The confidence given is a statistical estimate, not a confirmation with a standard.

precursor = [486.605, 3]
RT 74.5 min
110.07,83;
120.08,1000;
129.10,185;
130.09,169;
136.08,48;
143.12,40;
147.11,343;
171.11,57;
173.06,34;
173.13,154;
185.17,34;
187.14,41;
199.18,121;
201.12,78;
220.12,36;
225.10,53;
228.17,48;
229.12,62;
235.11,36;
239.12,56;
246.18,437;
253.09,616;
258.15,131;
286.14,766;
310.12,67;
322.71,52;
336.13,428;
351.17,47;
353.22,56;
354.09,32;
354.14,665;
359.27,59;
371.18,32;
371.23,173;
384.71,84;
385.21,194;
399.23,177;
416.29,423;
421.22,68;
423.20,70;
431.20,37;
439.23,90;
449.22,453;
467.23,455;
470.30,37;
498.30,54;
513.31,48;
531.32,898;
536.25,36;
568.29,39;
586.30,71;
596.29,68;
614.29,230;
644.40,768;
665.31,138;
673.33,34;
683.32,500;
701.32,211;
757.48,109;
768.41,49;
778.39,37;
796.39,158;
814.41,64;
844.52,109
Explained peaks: [(147.11, "y1"), (246.18, "y2"), (359.27, "y3"), (416.29, "y4"), (531.32, "y5"), (644.40, "y6"), (322.71, "y6²⁺"), (757.48, "y7"), (844.52, "y8"), (253.09, "b2"), (354.14, "b3"), (467.23, "b4"), (614.29, "b5"), (701.32, "b6"), (351.17, "b6²⁺"), (814.41, "b7"), (129.10, "y1-H2O"), (130.09, "y1-NH3"), (228.17, "y2-H2O"), (513.31, "y5-H2O"), (336.13, "b3-H2O"), (449.22, "b4-H2O"), (596.29, "b5-H2O"), (683.32, "b6-H2O"), (225.10, "a2"), (439.23, "a4"), (586.30, "a5"), (673.33, "a6"), (143.12, "internal-GL-CO"), (171.11, "internal-GL"), (173.06, "internal-DG"), (173.13, "internal-SL-CO"), (201.12, "internal-SL"), (229.12, "internal-ID"), (235.11, "internal-FS"), (239.12, "internal-HT"), (286.14, "internal-IDG"), (385.21, "internal-DGLV"), (399.23, "internal-LIDG"), (110.07, "imm. H"), (120.08, "imm. F")]
Candidate peptides:
1. DHTLFSLIDGLVK [weak, 50%]
2. DHTIFSLIDGLVK [weak, 50%]
Observed mass: 1456.793 Da

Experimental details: Protease used: trypsin. Fragmentation was done with HCD.